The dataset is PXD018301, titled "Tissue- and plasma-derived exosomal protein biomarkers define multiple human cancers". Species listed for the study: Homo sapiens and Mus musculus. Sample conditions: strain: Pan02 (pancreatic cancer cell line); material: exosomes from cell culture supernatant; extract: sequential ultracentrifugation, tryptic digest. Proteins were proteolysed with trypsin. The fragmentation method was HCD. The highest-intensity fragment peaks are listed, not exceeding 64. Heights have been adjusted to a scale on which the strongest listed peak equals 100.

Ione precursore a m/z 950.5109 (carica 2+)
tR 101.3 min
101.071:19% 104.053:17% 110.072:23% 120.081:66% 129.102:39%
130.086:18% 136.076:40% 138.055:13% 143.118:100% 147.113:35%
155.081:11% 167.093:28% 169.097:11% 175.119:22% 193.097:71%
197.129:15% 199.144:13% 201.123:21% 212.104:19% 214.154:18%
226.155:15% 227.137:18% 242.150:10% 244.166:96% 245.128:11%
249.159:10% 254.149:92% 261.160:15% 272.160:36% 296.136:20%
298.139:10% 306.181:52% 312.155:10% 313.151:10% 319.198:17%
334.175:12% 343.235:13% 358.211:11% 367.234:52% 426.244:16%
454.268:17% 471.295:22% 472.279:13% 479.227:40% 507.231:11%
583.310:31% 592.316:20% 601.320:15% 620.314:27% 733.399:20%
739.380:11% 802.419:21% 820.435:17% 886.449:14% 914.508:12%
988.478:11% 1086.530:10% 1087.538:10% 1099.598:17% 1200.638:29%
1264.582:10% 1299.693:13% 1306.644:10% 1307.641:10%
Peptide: (+57.02)-LTLSEVTGQGLC(+57.02)IGAVPK
Match probability: 70%
Could also be: none
Annotation: 147.113 -> y1; 244.166 -> y2; 343.235 -> y3; 471.295 -> y5; 914.508 -> y9; 1099.598 -> y11; 1200.638 -> y12; 1299.693 -> y13; 272.160 -> b2; 472.279 -> b4; 601.320 -> b5; 129.102 -> y1-H2O; 130.086 -> y1-NH3; 226.155 -> y2-H2O; 227.137 -> y2-NH3; 592.316 -> y12-NH3++; 254.149 -> b2-H2O; 367.234 -> b3-H2O; 454.268 -> b4-H2O; 583.310 -> b5-H2O; 143.118 -> a1; 197.129 -> internal VP; 201.123 -> internal LS; 242.150 -> internal IGA; 101.071 -> imm. Q